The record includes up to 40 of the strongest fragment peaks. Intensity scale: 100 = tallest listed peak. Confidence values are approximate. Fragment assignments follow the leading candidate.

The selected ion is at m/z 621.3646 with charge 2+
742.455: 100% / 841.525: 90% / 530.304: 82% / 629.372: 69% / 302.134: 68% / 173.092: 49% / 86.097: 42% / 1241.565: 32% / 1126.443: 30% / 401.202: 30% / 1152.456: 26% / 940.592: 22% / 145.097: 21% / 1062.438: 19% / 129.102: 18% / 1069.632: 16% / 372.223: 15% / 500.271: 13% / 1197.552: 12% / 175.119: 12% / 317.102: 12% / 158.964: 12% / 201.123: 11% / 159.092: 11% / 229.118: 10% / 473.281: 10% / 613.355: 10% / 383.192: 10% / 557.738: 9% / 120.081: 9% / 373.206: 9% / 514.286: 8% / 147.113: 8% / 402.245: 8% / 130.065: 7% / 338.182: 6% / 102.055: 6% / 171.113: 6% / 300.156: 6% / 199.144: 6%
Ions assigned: 175.119 is y1 +R, 402.245 is y3 +LN, 473.281 is y4 +A, 530.304 is y5 +G, 629.372 is y6 +V, 742.455 is y7 +L, 841.525 is y8 +V, 940.592 is y9 +V, 1069.632 is y10 +E, 173.092 is b2 +TA, 302.134 is b3 +E, 401.202 is b4 +V, 500.271 is b5 +V, 613.355 is b6 +L, 383.192 is b4-H2O, 145.097 is a2, 373.206 is a4, 199.144 is internal VV, 201.123 is internal EV-CO, 229.118 is internal EV, 300.156 is internal AEV, 86.097 is imm L/I, 102.055 is imm E
Likeliest peptide: TAEVVLVGALNR
Probability correct: 0.99
Close rivals: nothing close
Modified residues: none
Intensity explained: 74%
From protein: succinate dehydrogenase (sdhA, A0A060HMQ1)
Residues: 507-518
Organism: Nitrososphaera viennensis
Observed mass: 1240.715 Da

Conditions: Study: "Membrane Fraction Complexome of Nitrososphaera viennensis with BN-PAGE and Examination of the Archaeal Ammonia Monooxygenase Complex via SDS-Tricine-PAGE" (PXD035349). The sample was taken from Nitrososphaera viennensis EN76. The sample: strain: EN76; material: membrane fraction; medium: freshwater medium with ammonium chloride and pyruvate; setting: continuous bioreactor culture; extract: n-dodecyl-beta-D-maltoside solubilised membrane proteins, gel bands. The sample was digested using trypsin. Instrument: Q Exactive HF. Where isotope peaks gave a fragment's charge, it was converted to its singly charged m/z.